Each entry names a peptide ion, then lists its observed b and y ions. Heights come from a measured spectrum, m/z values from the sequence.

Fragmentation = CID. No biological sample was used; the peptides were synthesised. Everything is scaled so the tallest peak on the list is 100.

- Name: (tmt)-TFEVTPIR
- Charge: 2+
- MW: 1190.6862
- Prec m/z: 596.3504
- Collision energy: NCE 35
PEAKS
175.119/19 = y1
288.203/2 = y2
331.218/19 = b1
385.256/18 = y3
431.245/2 = y7++
478.286/27 = b2
486.303/15 = y4
585.372/64 = y5
607.329/58 = b3
706.397/39 = b4
714.414/23 = y6
807.445/100 = b5
861.483/50 = y7
904.498/6 = b6
1017.582/61 = b7

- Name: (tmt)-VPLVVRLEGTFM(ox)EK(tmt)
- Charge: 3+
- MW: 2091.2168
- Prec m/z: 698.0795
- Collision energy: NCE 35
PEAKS
329.239/25 = b1
376.276/6 = y1
568.374/31 = b8++
882.500/100 = y13++
893.613/6 = b6
957.491/6 = y6

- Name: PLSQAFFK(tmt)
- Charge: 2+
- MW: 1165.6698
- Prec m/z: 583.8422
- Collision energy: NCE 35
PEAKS
211.144/8 = b2
298.176/8 = b3
376.276/69 = y1
426.235/23 = b4
478.774/8 = y6++
497.272/31 = b5
523.344/100 = y2
644.340/23 = b6
670.413/100 = y3
741.450/54 = y4
791.409/15 = b7
869.508/15 = y5
956.540/46 = y6

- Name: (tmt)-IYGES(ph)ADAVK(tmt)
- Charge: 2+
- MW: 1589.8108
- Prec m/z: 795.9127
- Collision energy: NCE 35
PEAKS
343.254/27 = b1
366.726/4 = y5++
376.276/90 = y1
475.344/15 = y2
506.318/18 = b2
514.747/2 = y7++
543.258/4 = y8++
546.381/100 = y3
563.339/11 = b3
624.789/8 = y9++
661.408/22 = y4
692.382/69 = b4
732.445/81 = y5
859.380/9 = b5
899.444/13 = y6
930.417/9 = b6
1028.486/4 = y7
1045.444/53 = b7
1085.508/14 = y8
1116.481/19 = b8
1215.550/31 = b9
1248.571/20 = y9

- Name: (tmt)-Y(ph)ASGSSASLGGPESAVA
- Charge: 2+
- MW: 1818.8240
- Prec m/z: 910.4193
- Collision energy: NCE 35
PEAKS
473.200/9 = b1
544.237/9 = b2
573.288/9 = y6
630.309/28 = y7
631.269/12 = b3
687.331/66 = y8
688.290/22 = b4
775.323/12 = b5
800.415/31 = y9
862.355/25 = b6
887.447/53 = y10
933.392/37 = b7
958.484/9 = y11
1020.424/16 = b8
1045.516/9 = y12
1132.548/6 = y13
1133.508/100 = b9
1189.570/6 = y14
1190.529/41 = b10
1247.551/25 = b11
1276.602/3 = y15
1347.639/6 = y16
1473.646/9 = b13

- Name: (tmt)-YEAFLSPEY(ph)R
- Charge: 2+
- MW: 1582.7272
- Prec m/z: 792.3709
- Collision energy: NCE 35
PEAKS
366.142/1 = y5++
393.234/25 = b1
418.149/50 = y2
496.218/1 = y7++
522.276/66 = b2
531.736/2 = y8++
547.191/6 = y3
593.313/51 = b3
596.258/1 = y9++
644.244/77 = y4
731.276/85 = y5
740.382/76 = b4
844.360/35 = y6
853.466/100 = b5
940.498/98 = b6
991.428/39 = y7
1037.551/4 = b7
1062.466/53 = y8
1166.593/43 = b8
1191.508/10 = y9
1409.623/15 = b9

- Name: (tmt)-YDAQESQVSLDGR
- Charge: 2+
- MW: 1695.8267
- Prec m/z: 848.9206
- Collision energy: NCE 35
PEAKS
347.167/3 = y3
393.234/15 = b1
460.251/2 = y4
508.260/100 = b2
547.283/12 = y5
579.298/17 = b3
646.352/9 = y6
707.356/30 = b4
774.410/6 = y7
836.399/30 = b5
861.442/34 = y8
923.431/12 = b6
990.485/16 = y9
1051.489/29 = b7
1118.544/12 = y10
1150.558/35 = b8
1189.581/88 = y11
1237.590/11 = b9
1304.608/25 = y12
1350.674/4 = b10
1465.701/86 = b11
1522.722/6 = b12

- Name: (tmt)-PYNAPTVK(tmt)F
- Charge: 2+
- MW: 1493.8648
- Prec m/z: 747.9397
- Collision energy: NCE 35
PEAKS
490.286/15 = b2
503.300/1 = y7++
523.344/22 = y2
584.832/1 = y8++
604.329/39 = b3
622.413/8 = y3
665.400/100 = b8++
675.366/59 = b4
723.460/6 = y4
772.419/2 = b5
820.513/78 = y5
873.467/8 = b6
891.550/24 = y6
972.535/13 = b7
1005.593/18 = y7
1168.656/7 = y8